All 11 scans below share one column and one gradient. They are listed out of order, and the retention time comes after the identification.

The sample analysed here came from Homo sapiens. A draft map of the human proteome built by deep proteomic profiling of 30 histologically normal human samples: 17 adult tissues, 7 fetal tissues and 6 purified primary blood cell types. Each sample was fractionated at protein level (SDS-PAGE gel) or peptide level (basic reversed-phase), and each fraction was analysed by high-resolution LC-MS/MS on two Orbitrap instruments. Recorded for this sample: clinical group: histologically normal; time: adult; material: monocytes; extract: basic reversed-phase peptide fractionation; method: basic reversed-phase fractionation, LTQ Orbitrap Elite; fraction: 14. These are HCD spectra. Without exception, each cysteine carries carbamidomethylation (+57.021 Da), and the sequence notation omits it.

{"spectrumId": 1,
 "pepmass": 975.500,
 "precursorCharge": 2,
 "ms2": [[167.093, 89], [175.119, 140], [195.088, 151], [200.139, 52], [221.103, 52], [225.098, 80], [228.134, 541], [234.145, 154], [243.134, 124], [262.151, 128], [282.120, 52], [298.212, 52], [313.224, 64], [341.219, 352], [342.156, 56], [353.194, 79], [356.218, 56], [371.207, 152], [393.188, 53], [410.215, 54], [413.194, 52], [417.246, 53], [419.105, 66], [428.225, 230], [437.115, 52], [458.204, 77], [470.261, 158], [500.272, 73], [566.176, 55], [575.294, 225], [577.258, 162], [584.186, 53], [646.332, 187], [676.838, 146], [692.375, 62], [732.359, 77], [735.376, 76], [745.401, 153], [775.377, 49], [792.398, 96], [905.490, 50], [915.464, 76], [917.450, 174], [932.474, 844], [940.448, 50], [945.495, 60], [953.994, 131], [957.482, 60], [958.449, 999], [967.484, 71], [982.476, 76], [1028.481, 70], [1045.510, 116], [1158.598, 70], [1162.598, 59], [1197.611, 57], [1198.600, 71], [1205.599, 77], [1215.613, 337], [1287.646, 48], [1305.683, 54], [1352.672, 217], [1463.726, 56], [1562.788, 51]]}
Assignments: 234.145 [y2 +SK]; 371.207 [y3 +H]; 428.225 [y4 +G]; 575.294 [y5 +F]; 646.332 [y6 +A]; 745.401 [y7 +V]; 917.450 [y9 +GD]; 1045.510 [y10 +Q]; 1158.598 [y11 +L]; 1215.613 [y12 +G]; 1352.672 [y13 +H]; 676.838 [y13++]; 228.134 [b2 +(+43.01)-AL]; 341.219 [b3 +L]; 470.261 [b4 +E]; 735.376 [b6 +QH]; 792.398 [b7 +G]; 905.490 [b8 +L]; 1205.599 [b11 +QGD]; 353.194 [y3-H2O]; 410.215 [y4-H2O]; 1028.481 [y10-NH3]; 1197.611 [y12-H2O]; 732.359 [y14-NH3++]; 775.377 [b7-NH3]; 1287.646 [b12-NH3]; 200.139 [a2]; 313.224 [a3]; 167.093 [internal HG-CO]; 195.088 [internal HG]; 225.098 [internal HS]; 243.134 [internal LE]; 282.120 [internal GHS]; 342.156 [internal FGH]; 356.218 [internal LLE]; 413.194 [internal AFGH]
Putative peptide: (+43.01)-ALLEQHGLQGDVAFGHSK
ID confidence: 99%
RT: 49.3 min

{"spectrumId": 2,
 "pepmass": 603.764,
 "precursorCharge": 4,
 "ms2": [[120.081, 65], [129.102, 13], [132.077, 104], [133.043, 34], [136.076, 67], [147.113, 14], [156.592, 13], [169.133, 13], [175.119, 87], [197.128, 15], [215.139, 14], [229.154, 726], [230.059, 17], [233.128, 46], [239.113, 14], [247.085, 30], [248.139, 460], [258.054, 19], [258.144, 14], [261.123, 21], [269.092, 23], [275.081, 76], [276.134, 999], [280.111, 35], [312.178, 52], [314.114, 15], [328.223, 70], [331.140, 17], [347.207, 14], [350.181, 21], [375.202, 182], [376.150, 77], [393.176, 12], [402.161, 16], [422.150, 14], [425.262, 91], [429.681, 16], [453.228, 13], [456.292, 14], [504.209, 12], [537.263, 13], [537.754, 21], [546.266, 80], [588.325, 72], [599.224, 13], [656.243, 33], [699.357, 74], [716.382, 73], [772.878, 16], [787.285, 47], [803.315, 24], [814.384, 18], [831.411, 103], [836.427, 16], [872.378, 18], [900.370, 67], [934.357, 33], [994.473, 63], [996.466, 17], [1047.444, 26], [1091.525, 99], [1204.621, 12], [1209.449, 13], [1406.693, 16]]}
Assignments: 175.119 [y1 +R]; 312.178 [y2 +H]; 156.592 [y2++]; 425.262 [y3 +L]; 588.325 [y4 +Y]; 716.382 [y5 +Q]; 831.411 [y6 +D]; 994.473 [y7 +Y]; 1091.525 [y8 +P]; 546.266 [y8++]; 1406.693 [y11 +AML]; 275.081 [b2 +NC]; 422.150 [b3 +F]; 699.357 [y5-NH3]; 350.181 [y5-NH3++]; 814.384 [y6-NH3]; 537.263 [y8-H2O++]; 537.754 [y8-NH3++]; 258.054 [b2-NH3]; 247.085 [a2]; 376.150 [internal PYD]; 453.228 [internal HAML]; 504.209 [internal PYDQ]; 120.081 [immonium F]; 133.043 [immonium C(cam)]; 136.076 [immonium Y]
Putative peptide: NCFGCETHAMLPYDQYLHR
ID confidence: 99%
RT: 48.6 min

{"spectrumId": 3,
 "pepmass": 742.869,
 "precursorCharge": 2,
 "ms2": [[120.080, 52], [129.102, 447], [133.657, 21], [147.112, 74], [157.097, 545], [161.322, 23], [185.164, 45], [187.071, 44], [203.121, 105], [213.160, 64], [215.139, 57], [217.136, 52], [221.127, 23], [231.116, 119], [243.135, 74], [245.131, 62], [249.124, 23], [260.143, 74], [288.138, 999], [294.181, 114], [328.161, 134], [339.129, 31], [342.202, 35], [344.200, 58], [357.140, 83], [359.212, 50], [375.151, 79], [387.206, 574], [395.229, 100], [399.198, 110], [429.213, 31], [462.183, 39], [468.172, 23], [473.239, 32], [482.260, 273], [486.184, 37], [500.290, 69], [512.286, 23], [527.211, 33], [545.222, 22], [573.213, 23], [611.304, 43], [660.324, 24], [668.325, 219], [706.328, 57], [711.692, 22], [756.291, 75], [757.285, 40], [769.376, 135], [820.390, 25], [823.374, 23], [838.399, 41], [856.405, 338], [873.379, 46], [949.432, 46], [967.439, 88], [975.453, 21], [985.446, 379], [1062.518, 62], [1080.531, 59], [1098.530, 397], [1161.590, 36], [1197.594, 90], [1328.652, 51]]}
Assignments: 147.112 [y1 +K]; 294.181 [y2 +F]; 395.229 [y3 +T]; 482.260 [y4 +S]; 611.304 [y5 +E]; 668.325 [y6 +G]; 769.376 [y7 +T]; 856.405 [y8 +S]; 985.446 [y9 +E]; 1098.530 [y10 +L]; 1197.594 [y11 +V]; 157.097 [b1 +(+43.01)-I]; 288.138 [b2 +M]; 387.206 [b3 +V]; 500.290 [b4 +L]; 838.399 [y8-H2O]; 967.439 [y9-H2O]; 129.102 [a1]; 260.143 [a2]; 359.212 [a3]; 185.164 [internal VL-CO]; 187.071 [internal GE]; 203.121 [internal MV-CO]; 213.160 [internal VL]; 215.139 [internal LE-CO]; 221.127 [internal TF-CO]; 231.116 [internal MV]; 243.135 [internal LE]; 249.124 [internal TF]; 342.202 [internal VLE]; 344.200 [internal MVL]; 375.151 [internal ESTG]; 120.080 [immonium F]
Putative peptide: (+43.01)-IMVLESTGESTFK
ID confidence: 99%
RT: 68.8 min

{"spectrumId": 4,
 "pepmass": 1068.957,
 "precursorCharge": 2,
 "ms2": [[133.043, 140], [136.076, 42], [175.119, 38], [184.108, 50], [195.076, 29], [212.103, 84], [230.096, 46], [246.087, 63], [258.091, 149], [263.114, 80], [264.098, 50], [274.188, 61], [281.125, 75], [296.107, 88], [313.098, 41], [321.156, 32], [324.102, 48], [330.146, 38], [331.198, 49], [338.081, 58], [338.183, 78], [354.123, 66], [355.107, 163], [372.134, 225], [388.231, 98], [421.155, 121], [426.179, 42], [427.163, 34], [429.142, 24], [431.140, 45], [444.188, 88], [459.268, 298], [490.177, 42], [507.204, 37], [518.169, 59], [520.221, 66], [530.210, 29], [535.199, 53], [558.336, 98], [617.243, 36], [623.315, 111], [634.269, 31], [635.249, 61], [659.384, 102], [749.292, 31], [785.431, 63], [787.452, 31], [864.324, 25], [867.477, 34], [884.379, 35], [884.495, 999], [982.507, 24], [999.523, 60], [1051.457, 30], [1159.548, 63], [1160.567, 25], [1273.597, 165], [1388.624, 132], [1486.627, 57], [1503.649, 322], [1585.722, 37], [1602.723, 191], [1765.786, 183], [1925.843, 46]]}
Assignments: 274.188 [y2 +RV]; 388.231 [y3 +N]; 459.268 [y4 +A]; 558.336 [y5 +V]; 659.384 [y6 +T]; 884.495 [y8 +PQ]; 999.523 [y9 +D]; 1159.548 [y10 +C]; 1273.597 [y11 +N]; 1388.624 [y12 +D]; 1503.649 [y13 +D]; 1602.723 [y14 +V]; 1765.786 [y15 +Y]; 212.103 [b2 +NP]; 372.134 [b3 +C]; 535.199 [b4 +Y]; 634.269 [b5 +V]; 749.292 [b6 +D]; 864.324 [b7 +D]; 867.477 [y8-NH3]; 1486.627 [y13-NH3]; 195.076 [b2-NH3]; 354.123 [b3-H2O]; 355.107 [b3-NH3]; 518.169 [b4-NH3]; 617.243 [b5-NH3]; 184.108 [a2]; 507.204 [a4]; 230.096 [internal PC-CO]; 258.091 [internal PC]; 296.107 [internal CY-CO]; 324.102 [internal CY]; 421.155 [internal PCY]; 520.221 [internal PCYV]; 635.249 [internal PCYVD]; 133.043 [immonium C(cam)]; 136.076 [immonium Y]
Putative peptide: NPCYVDDNCDPQTVANRV
ID confidence: 99%
RT: 34.9 min

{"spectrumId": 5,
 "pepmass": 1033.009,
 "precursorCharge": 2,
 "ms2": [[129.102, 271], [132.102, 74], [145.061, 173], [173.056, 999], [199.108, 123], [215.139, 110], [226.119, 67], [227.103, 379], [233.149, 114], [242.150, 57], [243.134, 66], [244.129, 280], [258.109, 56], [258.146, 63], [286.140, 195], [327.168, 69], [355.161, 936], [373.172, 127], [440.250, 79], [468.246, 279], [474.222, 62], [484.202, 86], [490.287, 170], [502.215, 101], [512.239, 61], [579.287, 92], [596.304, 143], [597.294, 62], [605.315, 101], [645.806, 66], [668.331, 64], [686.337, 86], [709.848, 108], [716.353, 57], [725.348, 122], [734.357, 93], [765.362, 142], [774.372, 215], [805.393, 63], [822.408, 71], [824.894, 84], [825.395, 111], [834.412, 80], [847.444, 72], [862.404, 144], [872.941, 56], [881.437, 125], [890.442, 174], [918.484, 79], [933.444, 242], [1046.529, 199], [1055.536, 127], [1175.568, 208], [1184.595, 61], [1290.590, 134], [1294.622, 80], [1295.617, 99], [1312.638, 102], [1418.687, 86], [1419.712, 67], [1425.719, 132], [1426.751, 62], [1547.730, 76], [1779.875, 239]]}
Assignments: 132.102 [y1 +I]; 233.149 [y2 +T]; 490.287 [y4 +KE]; 605.315 [y5 +D]; 734.357 [y6 +E]; 847.444 [y7 +I]; 918.484 [y8 +A]; 1055.536 [y9 +H]; 1312.638 [y11 +QE]; 1425.719 [y12 +L]; 1779.875 [y15 +PEQ]; 890.442 [y15++]; 173.056 [b1 +(+43.01)-E]; 286.140 [b2 +L]; 512.239 [b4 +PE]; 881.437 [b7 +QLQ]; 215.139 [y2-H2O]; 716.353 [y6-H2O]; 1294.622 [y11-H2O]; 1295.617 [y11-NH3]; 145.061 [a1]; 258.146 [a2]; 355.161 [internal PEQ]; 373.172 [internal EDK]; 468.246 [internal LPEQ]; 474.222 [internal DKET]; 502.215 [internal EDKE]; 596.304 [internal PEQLQ]; 725.348 [internal PEQLQE]
Putative peptide: (+43.01)-ELPEQLQEHAIEDKETI
ID confidence: 99%
RT: 55.1 min

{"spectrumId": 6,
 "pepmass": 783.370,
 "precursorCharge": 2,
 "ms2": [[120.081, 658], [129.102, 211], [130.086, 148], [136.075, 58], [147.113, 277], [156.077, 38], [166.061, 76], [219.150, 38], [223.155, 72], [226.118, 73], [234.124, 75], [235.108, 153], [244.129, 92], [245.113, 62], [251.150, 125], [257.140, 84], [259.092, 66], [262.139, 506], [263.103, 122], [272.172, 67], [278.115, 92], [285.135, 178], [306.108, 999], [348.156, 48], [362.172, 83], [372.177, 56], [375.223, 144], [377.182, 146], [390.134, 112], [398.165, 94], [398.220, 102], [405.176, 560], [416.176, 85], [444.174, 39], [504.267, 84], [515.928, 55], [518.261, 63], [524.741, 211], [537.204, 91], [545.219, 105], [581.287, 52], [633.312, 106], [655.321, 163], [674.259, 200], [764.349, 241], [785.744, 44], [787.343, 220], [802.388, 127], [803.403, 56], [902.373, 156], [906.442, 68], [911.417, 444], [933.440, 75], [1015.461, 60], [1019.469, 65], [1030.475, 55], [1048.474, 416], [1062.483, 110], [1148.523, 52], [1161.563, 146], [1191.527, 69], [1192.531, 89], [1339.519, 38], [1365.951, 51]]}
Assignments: 147.113 [y1 +K]; 262.139 [y2 +D]; 375.223 [y3 +I]; 504.267 [y4 +E]; 633.312 [y5 +E]; 764.349 [y6 +M]; 911.417 [y7 +F]; 1048.474 [y8 +H]; 524.741 [y8++]; 1161.563 [y9 +I]; 581.287 [y9++]; 306.108 [b2 +(+43.01)-DF]; 405.176 [b3 +V]; 518.261 [b4 +I]; 655.321 [b5 +H]; 802.388 [b6 +F]; 933.440 [b7 +M]; 1062.483 [b8 +E]; 1191.527 [b9 +E]; 129.102 [y1-H2O]; 130.086 [y1-NH3]; 244.129 [y2-H2O]; 245.113 [y2-NH3]; 1030.475 [y8-H2O]; 278.115 [a2]; 377.182 [a3]; 223.155 [internal IH-CO]; 251.150 [internal IH]; 257.140 [internal HF-CO]; 259.092 [internal EE]; 285.135 [internal HF]; 372.177 [internal EEI]; 390.134 [internal MEE]; 398.220 [internal IHF]; 416.176 [internal HFM]; 537.204 [internal FMEE]; 545.219 [internal HFME]; 120.081 [immonium F]; 1192.531 [b9 M+1]
Putative peptide: (+43.01)-DFVIHFMEEIDK
ID confidence: 99%
RT: 82.7 min

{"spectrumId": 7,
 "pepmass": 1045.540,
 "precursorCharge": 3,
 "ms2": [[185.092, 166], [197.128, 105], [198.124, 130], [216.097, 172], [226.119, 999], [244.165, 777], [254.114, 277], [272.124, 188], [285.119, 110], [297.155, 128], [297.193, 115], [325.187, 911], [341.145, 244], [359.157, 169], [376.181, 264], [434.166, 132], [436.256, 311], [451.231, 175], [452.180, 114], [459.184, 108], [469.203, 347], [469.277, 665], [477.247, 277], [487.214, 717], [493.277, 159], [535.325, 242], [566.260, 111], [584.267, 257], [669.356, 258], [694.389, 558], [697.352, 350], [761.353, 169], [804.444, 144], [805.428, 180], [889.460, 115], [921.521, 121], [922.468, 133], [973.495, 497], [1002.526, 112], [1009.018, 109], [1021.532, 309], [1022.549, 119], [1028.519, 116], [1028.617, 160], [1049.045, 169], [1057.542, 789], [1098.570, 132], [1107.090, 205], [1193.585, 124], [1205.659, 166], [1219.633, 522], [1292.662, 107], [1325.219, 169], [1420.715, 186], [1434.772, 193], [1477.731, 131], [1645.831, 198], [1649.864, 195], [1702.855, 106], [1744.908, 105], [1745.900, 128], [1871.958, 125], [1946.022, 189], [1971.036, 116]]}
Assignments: 244.165 [y2 +PK]; 469.277 [y4 +PQ]; 694.389 [y6 +PQ]; 921.521 [y8 +VQ]; 1205.659 [y10 +FH]; 1434.772 [y12 +TQ]; 1649.864 [y14 +SQ]; 889.460 [y15++ +Q]; 1946.022 [y17 +PA]; 973.495 [y17++]; 1009.018 [y18++ +A]; 1057.542 [y19++ +P]; 1107.090 [y20++ +V]; 1219.633 [y22++ +PQ]; 185.092 [b2 +PS]; 272.124 [b3 +S]; 359.157 [b4 +S]; 487.214 [b5 +Q]; 584.267 [b6 +P]; 697.352 [b7 +L]; 922.468 [b9 +PQ]; 1021.532 [b10 +V]; 805.428 [y7-NH3]; 1049.045 [y19-NH3++]; 1098.570 [y20-NH3++]; 254.114 [b3-H2O]; 341.145 [b4-H2O]; 469.203 [b5-H2O]; 566.260 [b6-H2O]; 669.356 [a7]; 197.128 [internal VP]; 198.124 [internal QP-CO]; 216.097 [internal SQ]; 226.119 [internal QP]; 297.155 [internal PAQ]; 325.187 [internal PQV]; 436.256 [internal QPLP]; 451.231 [internal QPQP]; 493.277 [internal PQVPA]; 535.325 [internal PLPQV]
Putative peptide: PSSSQPLPQVPAPAQSQTQFHVQPQPQPK
ID confidence: 99%
RT: 39.2 min

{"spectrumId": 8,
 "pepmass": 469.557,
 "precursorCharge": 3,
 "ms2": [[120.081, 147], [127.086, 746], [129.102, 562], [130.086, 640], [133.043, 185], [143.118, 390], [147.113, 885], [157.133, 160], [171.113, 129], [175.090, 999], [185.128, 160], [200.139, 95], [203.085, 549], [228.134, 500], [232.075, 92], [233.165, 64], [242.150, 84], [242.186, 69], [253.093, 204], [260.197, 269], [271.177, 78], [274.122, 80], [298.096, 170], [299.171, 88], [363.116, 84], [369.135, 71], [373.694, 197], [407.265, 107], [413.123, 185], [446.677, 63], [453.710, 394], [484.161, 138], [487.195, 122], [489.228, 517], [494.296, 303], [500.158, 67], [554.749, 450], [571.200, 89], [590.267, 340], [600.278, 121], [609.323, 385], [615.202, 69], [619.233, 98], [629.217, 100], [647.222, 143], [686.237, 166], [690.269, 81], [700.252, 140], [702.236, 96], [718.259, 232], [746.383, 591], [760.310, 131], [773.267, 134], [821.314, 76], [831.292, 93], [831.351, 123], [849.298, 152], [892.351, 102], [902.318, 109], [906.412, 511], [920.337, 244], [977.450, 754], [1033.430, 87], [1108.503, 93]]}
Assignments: 147.113 [y1 +K]; 260.197 [y2 +L]; 407.265 [y3 +F]; 494.296 [y4 +S]; 609.323 [y5 +D]; 746.383 [y6 +H]; 373.694 [y6++]; 906.412 [y7 +C]; 453.710 [y7++]; 977.450 [y8 +A]; 489.228 [y8++]; 554.749 [y9++ +M]; 590.267 [y10++ +A]; 228.134 [b3 +GGL]; 299.171 [b4 +A]; 129.102 [y1-H2O]; 130.086 [y1-NH3]; 242.186 [y2-H2O]; 200.139 [a3]; 271.177 [a4]; 143.118 [internal GL-CO]; 157.133 [internal LA-CO]; 171.113 [internal GL]; 175.090 [internal AM-CO]; 185.128 [internal LA]; 203.085 [internal AM]; 232.075 [internal AC]; 242.150 [internal GLA]; 253.093 [internal HD]; 274.122 [internal AMA]; 298.096 [internal CH]; 363.116 [internal MAC]; 369.135 [internal ACH]; 413.123 [internal CHD]; 484.161 [internal ACHD]; 487.195 [internal HDSF]; 500.158 [internal CHDS]; 120.081 [immonium F]; 133.043 [immonium C(cam)]
Putative peptide: GGLAMACHDSFLK
ID confidence: 99%
RT: 35.8 min

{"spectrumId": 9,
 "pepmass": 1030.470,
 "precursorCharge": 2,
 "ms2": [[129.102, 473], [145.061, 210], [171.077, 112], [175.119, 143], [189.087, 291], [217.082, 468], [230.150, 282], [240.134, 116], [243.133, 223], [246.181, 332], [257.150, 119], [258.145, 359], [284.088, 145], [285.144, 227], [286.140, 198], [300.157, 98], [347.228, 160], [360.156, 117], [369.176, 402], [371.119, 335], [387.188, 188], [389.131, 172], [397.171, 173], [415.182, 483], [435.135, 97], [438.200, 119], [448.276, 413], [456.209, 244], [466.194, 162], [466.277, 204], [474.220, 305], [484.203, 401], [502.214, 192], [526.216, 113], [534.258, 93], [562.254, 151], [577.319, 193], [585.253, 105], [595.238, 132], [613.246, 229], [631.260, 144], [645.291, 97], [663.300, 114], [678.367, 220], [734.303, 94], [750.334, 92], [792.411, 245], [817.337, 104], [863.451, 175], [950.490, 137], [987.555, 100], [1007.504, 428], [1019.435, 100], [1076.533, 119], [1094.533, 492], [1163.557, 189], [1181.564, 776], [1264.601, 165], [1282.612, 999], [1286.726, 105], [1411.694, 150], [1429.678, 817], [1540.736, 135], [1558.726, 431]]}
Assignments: 246.181 [y2 +KV]; 347.228 [y3 +T]; 448.276 [y4 +T]; 577.319 [y5 +E]; 678.367 [y6 +T]; 792.411 [y7 +N]; 863.451 [y8 +A]; 1007.504 [y10 +GS]; 1094.533 [y11 +S]; 1181.564 [y12 +S]; 1282.612 [y13 +T]; 1429.678 [y14 +F]; 1558.726 [y15 +E]; 217.082 [b2 +SE]; 389.131 [b4 +N(+0.98)G]; 502.214 [b5 +L]; 631.260 [b6 +E]; 1163.557 [y12-H2O]; 1264.601 [y13-H2O]; 371.119 [b4-H2O]; 484.203 [b5-H2O]; 613.246 [b6-H2O]; 189.087 [a2]; 474.220 [a5]; 145.061 [internal SG]; 230.150 [internal TK]; 243.133 [internal LE]; 286.140 [internal N(+0.98)GL]; 300.157 [internal GLE]; 415.182 [internal EN(+0.98)GL]
Putative peptide: SEN(+0.98)GLEFTSSGSANTETTKV
ID confidence: 99%
RT: 36.1 min

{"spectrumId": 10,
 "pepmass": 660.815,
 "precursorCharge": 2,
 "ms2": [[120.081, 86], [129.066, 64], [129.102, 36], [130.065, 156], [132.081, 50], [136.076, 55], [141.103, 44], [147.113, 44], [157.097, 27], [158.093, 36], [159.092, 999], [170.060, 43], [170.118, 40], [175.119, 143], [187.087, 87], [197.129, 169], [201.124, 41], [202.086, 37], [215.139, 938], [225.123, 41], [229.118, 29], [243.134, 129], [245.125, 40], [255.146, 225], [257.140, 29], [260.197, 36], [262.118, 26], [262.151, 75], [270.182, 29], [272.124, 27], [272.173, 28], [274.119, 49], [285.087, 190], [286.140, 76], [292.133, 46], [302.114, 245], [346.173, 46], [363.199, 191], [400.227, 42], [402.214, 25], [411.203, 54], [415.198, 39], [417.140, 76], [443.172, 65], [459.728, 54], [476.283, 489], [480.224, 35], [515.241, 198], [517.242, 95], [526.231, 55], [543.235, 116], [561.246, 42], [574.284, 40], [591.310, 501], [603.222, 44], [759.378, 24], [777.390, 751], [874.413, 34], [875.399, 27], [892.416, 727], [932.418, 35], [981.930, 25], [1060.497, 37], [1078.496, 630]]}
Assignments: 175.119 [y1 +R]; 262.151 [y2 +S]; 363.199 [y3 +T]; 476.283 [y4 +L]; 591.310 [y5 +D]; 777.390 [y6 +W]; 892.416 [y7 +D]; 1078.496 [y8 +W]; 243.134 [b2 +EI]; 158.093 [y1-NH3]; 245.125 [y2-NH3]; 346.173 [y3-NH3]; 574.284 [y5-NH3]; 759.378 [y6-H2O]; 874.413 [y7-H2O]; 225.123 [b2-H2O]; 411.203 [b3-H2O]; 526.231 [b4-H2O]; 215.139 [a2]; 201.124 [internal DL-CO]; 229.118 [internal DL]; 274.119 [internal WD-CO]; 302.114 [internal WD]; 415.198 [internal IWD]; 417.140 [internal DWD]; 603.222 [internal WDWD]; 159.092 [immonium W]
Putative peptide: EIWDWDLTSR
ID confidence: 99%
RT: 61.4 min

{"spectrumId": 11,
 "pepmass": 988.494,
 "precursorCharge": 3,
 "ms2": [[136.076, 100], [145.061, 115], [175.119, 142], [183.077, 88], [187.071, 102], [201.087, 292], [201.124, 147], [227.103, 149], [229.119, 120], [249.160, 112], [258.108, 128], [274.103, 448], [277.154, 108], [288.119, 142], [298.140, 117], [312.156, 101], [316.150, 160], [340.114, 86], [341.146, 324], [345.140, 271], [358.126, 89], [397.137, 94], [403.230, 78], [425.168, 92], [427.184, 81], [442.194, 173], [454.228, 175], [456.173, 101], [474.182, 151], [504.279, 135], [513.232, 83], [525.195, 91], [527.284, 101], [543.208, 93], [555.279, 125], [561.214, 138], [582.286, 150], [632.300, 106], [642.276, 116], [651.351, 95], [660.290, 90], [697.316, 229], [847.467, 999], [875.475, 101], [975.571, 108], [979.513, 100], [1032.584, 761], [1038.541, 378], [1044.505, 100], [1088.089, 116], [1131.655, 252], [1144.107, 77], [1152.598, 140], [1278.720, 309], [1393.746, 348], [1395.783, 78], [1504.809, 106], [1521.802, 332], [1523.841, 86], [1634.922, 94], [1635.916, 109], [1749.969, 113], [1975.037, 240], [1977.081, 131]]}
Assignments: 175.119 [y1 +R]; 403.230 [y3 +VE]; 504.279 [y4 +T]; 651.351 [y5 +F]; 847.467 [y7 +PV]; 975.571 [y8 +K]; 1032.584 [y9 +G]; 1131.655 [y10 +V]; 1278.720 [y11 +F]; 1393.746 [y12 +D]; 1521.802 [y13 +Q]; 1975.037 [y17]; 1038.541 [y18++ +T]; 1152.598 [y20++ +EV]; 145.061 [b2 +SG]; 274.103 [b3 +E]; 345.140 [b4 +A]; 474.182 [b5 +E]; 561.214 [b6 +S]; 660.290 [b7 +V]; 979.513 [y17-NH3++]; 456.173 [b5-H2O]; 543.208 [b6-H2O]; 642.276 [b7-H2O]; 183.077 [internal EA-H2O]; 187.071 [internal GE]; 201.087 [internal EA]; 201.124 [internal VT]; 227.103 [internal PE]; 229.119 [internal VE]; 258.108 [internal GEA]; 288.119 [internal AES]; 298.140 [internal ESV-H2O]; 316.150 [internal ESV]; 341.146 [internal PEN]; 442.194 [internal TPEN]; 454.228 [internal PENL]; 582.286 [internal PENLQ]; 697.316 [internal PENLQD]
Putative peptide: SGEAESVEVTPENLQDFVGKPVFTVER
ID confidence: 99%
RT: 63.1 min